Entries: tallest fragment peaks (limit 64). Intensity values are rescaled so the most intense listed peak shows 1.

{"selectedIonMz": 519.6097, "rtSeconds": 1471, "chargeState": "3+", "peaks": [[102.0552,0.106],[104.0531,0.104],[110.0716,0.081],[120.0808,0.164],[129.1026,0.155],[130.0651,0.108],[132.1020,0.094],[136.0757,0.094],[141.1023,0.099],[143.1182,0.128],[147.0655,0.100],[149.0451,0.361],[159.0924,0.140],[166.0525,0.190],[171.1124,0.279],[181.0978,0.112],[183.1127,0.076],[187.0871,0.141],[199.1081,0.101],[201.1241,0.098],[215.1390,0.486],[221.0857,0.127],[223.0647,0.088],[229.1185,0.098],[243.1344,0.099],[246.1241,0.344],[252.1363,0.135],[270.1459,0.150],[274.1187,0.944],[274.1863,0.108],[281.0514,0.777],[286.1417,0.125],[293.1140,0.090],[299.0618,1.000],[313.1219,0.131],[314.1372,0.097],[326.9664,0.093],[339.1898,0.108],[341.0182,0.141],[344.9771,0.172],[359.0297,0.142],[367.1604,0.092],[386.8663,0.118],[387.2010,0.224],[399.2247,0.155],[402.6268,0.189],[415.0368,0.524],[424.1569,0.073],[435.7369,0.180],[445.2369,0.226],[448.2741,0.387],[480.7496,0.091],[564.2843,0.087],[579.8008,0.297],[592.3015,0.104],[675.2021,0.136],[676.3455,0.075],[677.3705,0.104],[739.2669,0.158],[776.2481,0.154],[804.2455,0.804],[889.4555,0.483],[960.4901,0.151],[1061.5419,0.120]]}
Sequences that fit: {"LGLDPTAPDIHLGHT": 0.99}
Mods: none
Formula: C69H109N19O22
Bond coverage: 7 of 14
Peak identities:
564.2843  y5
677.3705  y6
339.1898  y6^2
889.4555  y8
445.2369  y8^2
960.4901  y9
480.7496  y9^2
1061.5419  y10
579.8008  y11^2
171.1124  b2
399.2247  b4
102.0552  y1-18
143.1182  a2
110.0716  imm(H)

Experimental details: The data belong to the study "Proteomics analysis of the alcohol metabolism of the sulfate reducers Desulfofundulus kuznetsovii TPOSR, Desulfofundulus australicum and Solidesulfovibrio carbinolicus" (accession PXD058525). Sample details: organism: Desulfofundulus kuznetsovii; strain: TPOSR; material: cells; genotype: wild type; treatment: electron donor: butanol; dose: 5 mM; medium: sulfate basal medium with cobalt and vitamin B12; time: mid-exponential phase; setting: 55 °C. Protease: trypsin. Instrument used: Orbitrap Exploris 480. Fragmentation used: HCD.